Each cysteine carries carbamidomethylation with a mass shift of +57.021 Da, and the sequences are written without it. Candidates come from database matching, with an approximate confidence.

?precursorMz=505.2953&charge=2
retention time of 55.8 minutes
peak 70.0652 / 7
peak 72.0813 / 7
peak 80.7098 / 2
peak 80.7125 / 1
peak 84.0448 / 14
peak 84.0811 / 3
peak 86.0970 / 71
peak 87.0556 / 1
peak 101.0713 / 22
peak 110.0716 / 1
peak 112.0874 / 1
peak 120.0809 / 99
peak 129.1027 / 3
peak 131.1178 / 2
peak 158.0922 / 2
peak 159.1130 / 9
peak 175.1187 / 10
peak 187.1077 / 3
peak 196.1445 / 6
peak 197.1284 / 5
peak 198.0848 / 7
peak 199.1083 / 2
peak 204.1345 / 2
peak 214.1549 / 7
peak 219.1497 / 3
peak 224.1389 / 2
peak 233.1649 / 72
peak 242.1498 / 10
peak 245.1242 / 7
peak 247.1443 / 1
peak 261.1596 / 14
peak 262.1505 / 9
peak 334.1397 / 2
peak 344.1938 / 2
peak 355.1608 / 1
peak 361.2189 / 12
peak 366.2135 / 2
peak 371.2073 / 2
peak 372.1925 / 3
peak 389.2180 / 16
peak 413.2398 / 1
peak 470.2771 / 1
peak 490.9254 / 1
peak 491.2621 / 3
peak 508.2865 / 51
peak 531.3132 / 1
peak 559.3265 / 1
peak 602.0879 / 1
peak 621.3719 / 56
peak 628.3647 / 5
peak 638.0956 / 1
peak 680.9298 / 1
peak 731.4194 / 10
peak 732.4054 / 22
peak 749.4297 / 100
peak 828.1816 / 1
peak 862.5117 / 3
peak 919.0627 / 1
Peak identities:
imm V: 72.08
imm Q-NH3: 84.04
imm L/I: 86.10
imm Q: 101.07
imm R-NH3: 112.09
imm F: 120.08
y1-NH3: 158.09
int(VS-CO): 159.11
y1: 175.12
int(VS): 187.11
int(IQ-CO): 214.15
int(FV-CO): 219.15
a2: 233.16
int(IQ): 242.15
y2-NH3: 245.12
int(FV): 247.14
b2: 261.16
y2: 262.15
y3-NH3: 344.19
y3: 361.22
y6-H2O++: 366.21
b3-H2O: 371.21
b3-NH3: 372.19
b3: 389.22
y4-NH3: 491.26
y4: 508.29
y5: 621.37
y6-NH3: 732.41
y6: 749.43
y7: 862.51
Candidate peptides:
* FIQIFVSR (secure, 99%)
Modified residues: none; Precursor mass error: +0.4 ppm; Intensity explained: 90%; Cleavages seen: 7 of 7; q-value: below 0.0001; Neutral mass: 1008.576 Da; Order not fixed by the main ion series: none

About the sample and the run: Source species: Schistosoma mansoni. Recorded for this sample: material: esophageal fragment; time: adult, 45 days after mouse infection. Proteolysis: trypsin.